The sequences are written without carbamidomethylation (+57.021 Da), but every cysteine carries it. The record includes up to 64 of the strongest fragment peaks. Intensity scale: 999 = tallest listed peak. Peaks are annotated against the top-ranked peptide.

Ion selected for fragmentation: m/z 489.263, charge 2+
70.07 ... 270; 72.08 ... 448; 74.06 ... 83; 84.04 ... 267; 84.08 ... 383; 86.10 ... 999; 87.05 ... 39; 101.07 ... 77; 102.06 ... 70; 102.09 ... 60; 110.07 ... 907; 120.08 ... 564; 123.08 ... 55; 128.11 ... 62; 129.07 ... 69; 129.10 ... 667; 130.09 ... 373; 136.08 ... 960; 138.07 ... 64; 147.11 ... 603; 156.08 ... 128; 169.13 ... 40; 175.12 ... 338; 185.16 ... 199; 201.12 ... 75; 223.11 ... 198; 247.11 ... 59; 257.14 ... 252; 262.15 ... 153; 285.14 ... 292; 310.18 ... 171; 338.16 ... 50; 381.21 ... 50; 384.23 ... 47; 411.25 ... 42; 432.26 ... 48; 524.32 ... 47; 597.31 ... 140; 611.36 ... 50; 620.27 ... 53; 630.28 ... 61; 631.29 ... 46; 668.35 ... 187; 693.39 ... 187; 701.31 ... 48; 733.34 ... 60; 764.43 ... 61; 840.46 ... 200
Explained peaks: 147.11 (y1), 310.18 (y2), 381.21 (y3), 693.39 (y7), 840.46 (y8), 285.14 (b2), 597.31 (b6), 668.35 (b7), 129.10 (y1-18), 130.09 (y1-17), 338.16 (b3-18), 257.14 (a2), 101.07 (internal AG-28), 129.07 (internal AG), 84.08 (immonium K-17), 86.10 (immonium L/I), 110.07 (immonium H), 120.08 (immonium F), 136.08 (immonium Y)
Suggested sequence: HFAGALAYK 0.99
Formula: C47H68N12O11
Bond coverage: 5 of 8
Source protein: Dedicator of cytokinesis protein 3 (Dock3, Q8CIQ7)
Location: 692-700
Taxon: Mus musculus
Neutral mass: 976.511 Da
Order taken from the database: A3-L6

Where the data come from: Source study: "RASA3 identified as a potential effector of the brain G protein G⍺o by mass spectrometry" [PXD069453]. Species of origin: Mus musculus. Recorded for this sample: material: whole brain lysate immunoprecipitate; treatment: control IgG IP; extract: gel plug in-gel tryptic digest. Proteins were proteolysed with trypsin. Which instrument? Q Exactive Plus.